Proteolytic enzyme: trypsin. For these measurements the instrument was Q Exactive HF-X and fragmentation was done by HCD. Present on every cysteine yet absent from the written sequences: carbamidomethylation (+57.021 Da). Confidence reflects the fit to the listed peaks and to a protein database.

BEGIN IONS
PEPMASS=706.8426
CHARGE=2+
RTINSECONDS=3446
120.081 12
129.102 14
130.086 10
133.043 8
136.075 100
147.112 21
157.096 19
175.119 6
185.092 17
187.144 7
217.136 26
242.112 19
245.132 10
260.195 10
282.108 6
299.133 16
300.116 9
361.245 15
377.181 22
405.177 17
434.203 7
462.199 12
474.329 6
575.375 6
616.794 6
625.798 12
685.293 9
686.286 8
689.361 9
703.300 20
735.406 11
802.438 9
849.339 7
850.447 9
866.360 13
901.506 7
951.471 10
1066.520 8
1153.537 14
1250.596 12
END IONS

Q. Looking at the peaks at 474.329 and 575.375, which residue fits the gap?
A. The gap equals 101.046 and corresponds to threonine (T), which has a residue mass of 101.048.

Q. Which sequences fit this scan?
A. YPSNTDCTLTIK (prob. 99%)

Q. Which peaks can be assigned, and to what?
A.
ion	m/z
y1	147.112
y2	260.195
y3	361.245
y4	474.329
y5	575.375
y6	735.406
y8	951.471
b4	462.199
y1-H2O	129.102
y1-NH3	130.086
y11-NH3 2+	616.794
a4	434.203
int. PSN	299.133
Imm-C(cam)	133.043
Imm-Y	136.075

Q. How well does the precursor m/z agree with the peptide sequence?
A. Against the calculated m/z of 706.8399, the error is +3.8 ppm.